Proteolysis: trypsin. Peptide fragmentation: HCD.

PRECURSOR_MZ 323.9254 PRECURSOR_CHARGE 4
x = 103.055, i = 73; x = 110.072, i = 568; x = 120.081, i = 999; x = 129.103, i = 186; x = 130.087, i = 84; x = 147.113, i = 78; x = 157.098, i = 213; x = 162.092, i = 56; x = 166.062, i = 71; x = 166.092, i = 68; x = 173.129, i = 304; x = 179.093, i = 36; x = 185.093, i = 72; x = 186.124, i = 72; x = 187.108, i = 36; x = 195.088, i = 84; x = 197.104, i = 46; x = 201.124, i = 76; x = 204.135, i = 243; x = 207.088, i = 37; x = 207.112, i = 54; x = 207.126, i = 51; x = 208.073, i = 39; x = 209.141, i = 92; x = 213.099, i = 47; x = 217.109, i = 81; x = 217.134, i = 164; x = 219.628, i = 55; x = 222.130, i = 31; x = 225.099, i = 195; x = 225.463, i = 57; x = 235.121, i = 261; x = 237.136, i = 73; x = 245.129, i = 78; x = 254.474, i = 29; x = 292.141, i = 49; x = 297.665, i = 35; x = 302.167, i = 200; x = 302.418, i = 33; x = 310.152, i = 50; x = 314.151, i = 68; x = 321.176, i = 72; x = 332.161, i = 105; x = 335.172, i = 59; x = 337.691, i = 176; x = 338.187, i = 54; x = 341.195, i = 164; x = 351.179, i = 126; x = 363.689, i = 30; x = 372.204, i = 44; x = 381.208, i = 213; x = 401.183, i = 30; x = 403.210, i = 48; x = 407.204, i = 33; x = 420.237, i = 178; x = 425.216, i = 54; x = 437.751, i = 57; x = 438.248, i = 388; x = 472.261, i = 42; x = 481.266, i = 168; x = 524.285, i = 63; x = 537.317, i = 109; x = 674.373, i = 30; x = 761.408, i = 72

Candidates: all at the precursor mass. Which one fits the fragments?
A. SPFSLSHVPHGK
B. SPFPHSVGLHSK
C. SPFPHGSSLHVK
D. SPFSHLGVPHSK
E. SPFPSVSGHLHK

Candidate A: SPFSLSHVPHGK. Matched fragment ions of the b and y series: 17 for A, 5 for B, 5 for C, 8 for D and 5 for E.

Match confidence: 99%
Assignments:
110.07 → imm H
120.08 → imm F
129.10 → y(1)-H2O
130.09 → y(1)-NH3
147.11 → y(1)
157.10 → a(2)
173.13 → int SL-CO
185.09 → b(2)
186.12 → y(2)-H2O
187.11 → y(2)-NH3
195.09 → int HG
197.10 → int SH-CO
201.12 → int SL
204.14 → y(2)
207.09 → int SH-H2O
207.13 → int PH-CO
209.14 → int HV-CO
217.13 → int PF-CO
219.63 → y(4)^2
225.10 → int SH
225.46 → y(6)^3
235.12 → int PH
237.14 → int HV
245.13 → int PF
254.47 → y(7)^3
292.14 → int PHG
302.17 → y(11)^4
302.42 → y(11)^4 iso1
314.15 → b(3)-H2O
321.18 → y(9)^3
332.16 → b(3)
337.69 → y(6)^2
341.20 → y(3)
372.20 → y(7)-H2O^2
381.21 → y(7)^2
401.18 → b(4)-H2O
420.24 → y(4)-H2O
425.22 → int SLSH
437.75 → y(8)^2
438.25 → y(4)
472.26 → y(9)-H2O^2
481.27 → y(9)^2
537.32 → y(5)
674.37 → y(6)
761.41 → y(7)